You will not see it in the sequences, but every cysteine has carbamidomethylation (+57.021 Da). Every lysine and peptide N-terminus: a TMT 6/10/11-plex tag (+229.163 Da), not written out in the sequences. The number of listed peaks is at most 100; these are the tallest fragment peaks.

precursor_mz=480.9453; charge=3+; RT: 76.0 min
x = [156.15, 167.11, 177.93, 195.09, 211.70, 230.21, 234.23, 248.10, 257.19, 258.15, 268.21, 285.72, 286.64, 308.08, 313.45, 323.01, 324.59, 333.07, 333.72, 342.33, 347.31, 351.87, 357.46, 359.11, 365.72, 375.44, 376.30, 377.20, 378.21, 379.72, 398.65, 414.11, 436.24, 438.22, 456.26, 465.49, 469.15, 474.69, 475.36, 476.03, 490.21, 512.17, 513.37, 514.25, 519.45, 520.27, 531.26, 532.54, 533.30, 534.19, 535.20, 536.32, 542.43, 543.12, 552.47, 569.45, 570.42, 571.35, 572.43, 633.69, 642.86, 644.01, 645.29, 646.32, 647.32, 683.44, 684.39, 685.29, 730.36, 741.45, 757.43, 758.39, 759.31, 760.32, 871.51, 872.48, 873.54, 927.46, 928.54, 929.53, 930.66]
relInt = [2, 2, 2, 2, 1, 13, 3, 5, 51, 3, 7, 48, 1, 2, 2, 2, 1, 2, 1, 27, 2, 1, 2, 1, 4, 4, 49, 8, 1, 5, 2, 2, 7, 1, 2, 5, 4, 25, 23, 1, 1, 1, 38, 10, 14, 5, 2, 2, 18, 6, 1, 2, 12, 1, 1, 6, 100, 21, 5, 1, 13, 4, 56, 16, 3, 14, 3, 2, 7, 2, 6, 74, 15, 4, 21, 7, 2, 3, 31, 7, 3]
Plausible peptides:
  EDGNILGHK	0.99
Mods: only the fixed ones; Chemical formula: C57[13C]8H107N15[15N]2O19; Calculated mass: 1439.8138 Da; Explained intensity: 70%; Cleavages seen: 5 of 8; From protein: Green fluorescent protein (GFP, P42212); Measured neutral mass: 1439.814 Da
Fragment assignments: 570.42: y3 | 758.39: b5 | 645.29: b4 | 257.19: y2^2+ | 376.30: y1 | 285.72: y3^2+ | 513.37: y2 | 928.54: b7 | 342.33: y4^2+ | 571.35: y3 isotope | 871.51: b6 | 646.32: b4 isotope | 759.31: b5 isotope | 683.44: y4 | 514.25: y2 isotope | 377.20: y1 isotope | 436.24: b6^2+ | 872.48: b6 isotope | 929.53: b7 isotope | 379.72: b5^2+ | 684.39: y4 isotope

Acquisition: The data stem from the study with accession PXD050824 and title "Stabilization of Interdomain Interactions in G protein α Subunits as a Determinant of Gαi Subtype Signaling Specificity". Sample from Homo sapiens. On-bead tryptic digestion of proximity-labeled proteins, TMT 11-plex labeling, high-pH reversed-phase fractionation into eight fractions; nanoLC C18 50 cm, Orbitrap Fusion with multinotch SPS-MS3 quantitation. The protease used was trypsin. Mass spectrometer: Orbitrap Fusion. Fragmentation method: CID. Low-resolution MS/MS; allow 0.5 m/z on fragment masses.